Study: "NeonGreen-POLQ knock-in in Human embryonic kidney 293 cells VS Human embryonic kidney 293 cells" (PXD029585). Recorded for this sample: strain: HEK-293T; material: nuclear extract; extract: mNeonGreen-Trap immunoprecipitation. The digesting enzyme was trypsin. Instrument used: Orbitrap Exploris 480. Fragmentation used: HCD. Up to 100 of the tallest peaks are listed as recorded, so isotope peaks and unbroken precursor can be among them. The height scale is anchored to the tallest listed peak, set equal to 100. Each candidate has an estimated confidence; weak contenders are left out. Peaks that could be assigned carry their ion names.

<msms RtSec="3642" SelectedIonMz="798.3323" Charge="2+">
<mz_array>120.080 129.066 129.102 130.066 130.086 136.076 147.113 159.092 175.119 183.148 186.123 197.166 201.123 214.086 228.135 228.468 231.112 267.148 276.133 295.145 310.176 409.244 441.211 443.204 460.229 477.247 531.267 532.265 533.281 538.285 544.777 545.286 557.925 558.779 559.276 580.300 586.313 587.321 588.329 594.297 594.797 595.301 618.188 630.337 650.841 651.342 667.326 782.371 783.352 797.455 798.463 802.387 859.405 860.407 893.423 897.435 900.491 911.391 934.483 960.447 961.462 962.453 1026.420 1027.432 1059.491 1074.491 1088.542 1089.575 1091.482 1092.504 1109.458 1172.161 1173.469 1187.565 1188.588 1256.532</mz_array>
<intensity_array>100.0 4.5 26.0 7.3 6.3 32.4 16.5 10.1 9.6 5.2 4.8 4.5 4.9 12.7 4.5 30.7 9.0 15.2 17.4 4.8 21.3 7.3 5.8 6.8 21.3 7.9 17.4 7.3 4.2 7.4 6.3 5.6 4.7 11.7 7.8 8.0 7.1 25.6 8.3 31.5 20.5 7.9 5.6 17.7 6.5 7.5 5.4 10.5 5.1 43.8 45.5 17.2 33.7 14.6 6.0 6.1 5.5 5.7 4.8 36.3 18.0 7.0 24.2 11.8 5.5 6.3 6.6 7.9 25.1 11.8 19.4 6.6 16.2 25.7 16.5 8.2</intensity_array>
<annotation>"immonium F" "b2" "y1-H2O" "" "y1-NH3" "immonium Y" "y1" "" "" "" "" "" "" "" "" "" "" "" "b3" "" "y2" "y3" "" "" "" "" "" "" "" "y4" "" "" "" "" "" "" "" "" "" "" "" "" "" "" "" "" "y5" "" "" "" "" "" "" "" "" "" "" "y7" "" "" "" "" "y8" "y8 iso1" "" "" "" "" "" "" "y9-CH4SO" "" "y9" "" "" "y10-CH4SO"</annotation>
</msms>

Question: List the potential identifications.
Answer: GAFFM[+15.9949]DEDEEVYK
Estimated probability: 99%

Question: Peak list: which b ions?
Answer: b2 and b3.

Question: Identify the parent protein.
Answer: Microfibrillar-associated protein 1 (MFAP1, P55081), residues 345 to 357.